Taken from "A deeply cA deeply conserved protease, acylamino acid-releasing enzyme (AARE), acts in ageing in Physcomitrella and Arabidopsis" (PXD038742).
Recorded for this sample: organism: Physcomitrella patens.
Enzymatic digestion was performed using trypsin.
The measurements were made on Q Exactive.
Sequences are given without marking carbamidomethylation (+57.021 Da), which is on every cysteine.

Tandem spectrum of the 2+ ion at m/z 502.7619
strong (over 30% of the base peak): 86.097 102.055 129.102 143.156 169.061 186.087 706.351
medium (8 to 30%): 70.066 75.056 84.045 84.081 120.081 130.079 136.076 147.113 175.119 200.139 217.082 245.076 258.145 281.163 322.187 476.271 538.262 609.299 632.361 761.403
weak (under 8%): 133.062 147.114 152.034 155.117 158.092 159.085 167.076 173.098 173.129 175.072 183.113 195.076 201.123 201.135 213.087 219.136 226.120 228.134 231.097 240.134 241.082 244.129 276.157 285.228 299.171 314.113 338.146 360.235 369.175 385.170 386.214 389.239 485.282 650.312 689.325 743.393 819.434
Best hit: GQIPASEFR
Confidence: 0.99
Could also be: none
Formula: C44H69N13O14 | Mass error: +0.6 ppm | Share of listed intensity explained: 58% | Cleavages seen: 6 of 8
Assignments: 70.066: P immonium, 84.045: E-H2O immonium, 86.097: L/I immonium, 102.055: E immonium, 120.081: F immonium, 158.092: a2, 169.061: b2-NH3, 175.119: y1, 186.087: b2, 217.082: internal-SE, 281.163: b3-H2O, 299.171: b3, 322.187: y2, 385.170: internal-PASE, 538.262: y4, 609.299: y5, 689.325: y6-NH3, 706.351: y6, 819.434: y7